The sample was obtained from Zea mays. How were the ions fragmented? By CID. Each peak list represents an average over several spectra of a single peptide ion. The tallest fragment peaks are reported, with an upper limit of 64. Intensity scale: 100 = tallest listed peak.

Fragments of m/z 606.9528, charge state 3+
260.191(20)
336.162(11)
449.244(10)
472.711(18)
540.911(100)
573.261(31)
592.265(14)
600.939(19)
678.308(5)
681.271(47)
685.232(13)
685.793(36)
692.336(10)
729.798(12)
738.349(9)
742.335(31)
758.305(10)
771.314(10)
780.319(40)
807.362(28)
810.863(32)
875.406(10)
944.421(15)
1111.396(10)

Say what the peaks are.
260.191 -> y2, 336.162 -> b3, 449.244 -> b4, 472.711 -> y8(2+), 540.911 -> y14(3+), 573.261 -> y15(3+), 600.939 -> prec-H2O(3+), 685.793 -> y12(2+), 692.336 -> y6, 738.349 -> b7, 742.335 -> y13(2+), 771.314 -> b14-H2O(2+), 780.319 -> b14(2+), 807.362 -> y7, 810.863 -> y14(2+), 875.406 -> b8, 944.421 -> y8

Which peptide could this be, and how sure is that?
TPHISAMHHDETSDLK [secure, 99%]